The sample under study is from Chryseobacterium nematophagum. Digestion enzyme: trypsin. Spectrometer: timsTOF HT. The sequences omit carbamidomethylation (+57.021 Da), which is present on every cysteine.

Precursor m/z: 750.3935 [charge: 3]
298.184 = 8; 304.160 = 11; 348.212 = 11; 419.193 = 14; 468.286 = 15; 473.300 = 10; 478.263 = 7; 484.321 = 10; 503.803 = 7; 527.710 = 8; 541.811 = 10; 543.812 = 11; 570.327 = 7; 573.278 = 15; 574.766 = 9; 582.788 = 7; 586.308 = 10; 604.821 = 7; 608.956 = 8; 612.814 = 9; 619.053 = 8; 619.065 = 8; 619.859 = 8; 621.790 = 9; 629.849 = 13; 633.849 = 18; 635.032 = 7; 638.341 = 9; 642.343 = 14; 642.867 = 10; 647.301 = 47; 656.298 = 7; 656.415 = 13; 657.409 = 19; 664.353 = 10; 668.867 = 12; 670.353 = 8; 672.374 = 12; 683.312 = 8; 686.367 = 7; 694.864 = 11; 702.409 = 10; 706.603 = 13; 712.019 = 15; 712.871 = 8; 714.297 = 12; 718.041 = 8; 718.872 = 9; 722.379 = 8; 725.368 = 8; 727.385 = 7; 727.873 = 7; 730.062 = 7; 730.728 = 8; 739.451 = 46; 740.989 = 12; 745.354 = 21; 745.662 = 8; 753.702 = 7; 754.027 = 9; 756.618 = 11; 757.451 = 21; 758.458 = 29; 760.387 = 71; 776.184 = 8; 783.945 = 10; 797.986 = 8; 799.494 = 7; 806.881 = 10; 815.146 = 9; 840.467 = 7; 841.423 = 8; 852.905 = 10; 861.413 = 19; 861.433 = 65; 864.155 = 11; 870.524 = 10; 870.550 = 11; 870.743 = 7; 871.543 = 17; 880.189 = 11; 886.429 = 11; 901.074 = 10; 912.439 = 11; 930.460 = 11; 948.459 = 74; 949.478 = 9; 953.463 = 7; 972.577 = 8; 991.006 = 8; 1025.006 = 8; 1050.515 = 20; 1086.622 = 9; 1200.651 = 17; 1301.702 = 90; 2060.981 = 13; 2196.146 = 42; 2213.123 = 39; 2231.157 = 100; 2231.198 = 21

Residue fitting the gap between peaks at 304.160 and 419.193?
The match is aspartate (D): gap 115.033, residue mass 115.027.

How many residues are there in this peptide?
It contains 20 residues.

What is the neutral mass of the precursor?
2248.159 Da; that is (m/z − 1.00728) times 3.

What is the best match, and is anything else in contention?
LRLTTATLTDNTSTLDIDER
How sure: 0.99

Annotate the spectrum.
304.160,y2
419.193,y3
484.321,b4
543.812,b10^2
573.278,y10-H2O^2
642.343,b12-H2O^2
647.301,y5
656.415,b6
686.367,b13-NH3^2
694.864,b13^2
739.451,b7-H2O
757.451,b7
760.387,y6
861.433,y7
870.550,b8
930.460,y8-H2O
948.459,y8
1086.622,b10
1200.651,b11
1301.702,b12

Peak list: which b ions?
b4, b6, b7, b8, b10, b11, b12 and b13.

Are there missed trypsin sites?
Missed after R2; count 1.

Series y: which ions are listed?
y2, y3, y5, y6, y7 and y8.